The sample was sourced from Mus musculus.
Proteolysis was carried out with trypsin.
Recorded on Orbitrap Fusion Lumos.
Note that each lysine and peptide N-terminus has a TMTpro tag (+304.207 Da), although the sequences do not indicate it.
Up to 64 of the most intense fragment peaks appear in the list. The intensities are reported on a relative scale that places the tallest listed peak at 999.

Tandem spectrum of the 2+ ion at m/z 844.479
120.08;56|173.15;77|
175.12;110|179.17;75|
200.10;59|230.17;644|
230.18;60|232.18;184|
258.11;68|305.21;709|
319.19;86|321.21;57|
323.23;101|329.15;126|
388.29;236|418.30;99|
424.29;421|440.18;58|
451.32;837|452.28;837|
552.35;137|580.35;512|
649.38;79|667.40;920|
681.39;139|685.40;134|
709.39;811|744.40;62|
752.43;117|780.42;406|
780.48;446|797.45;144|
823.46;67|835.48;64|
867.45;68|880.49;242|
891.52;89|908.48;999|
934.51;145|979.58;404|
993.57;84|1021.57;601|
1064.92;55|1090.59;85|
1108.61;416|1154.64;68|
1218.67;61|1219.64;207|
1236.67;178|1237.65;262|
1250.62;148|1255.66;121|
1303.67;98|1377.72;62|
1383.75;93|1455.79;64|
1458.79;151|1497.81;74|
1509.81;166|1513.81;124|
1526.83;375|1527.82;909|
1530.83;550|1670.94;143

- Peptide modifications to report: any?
  No reportable modification.

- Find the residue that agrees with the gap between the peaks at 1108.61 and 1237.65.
  A difference of 129.04 is observed; it matches glutamate (E), residue mass 129.04.

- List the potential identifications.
  FQEAQLSEK
How sure: secure

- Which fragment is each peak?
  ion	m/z
imm. F	120.08
int. AQ	200.10
int. QE	258.11
cleaved tag	305.21
int. QEA	329.15
a1	424.29
y1	451.32
b1	452.28
a2	552.35
b2	580.35
y3-H2O	649.38
y3	667.40
a3	681.39
b3	709.39
a4	752.43
b4	780.42
y4	780.48
prec-H2O++	835.48
a5	880.49
y5-NH3	891.52
b5	908.48
y6	979.58
a6	993.57
b6	1021.57
b7-H2O	1090.59
b7	1108.61
y8-H2O	1218.67
b8-H2O	1219.64
y8	1236.67
b8	1237.65

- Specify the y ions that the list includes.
  y1, y3, y4, y6 and y8.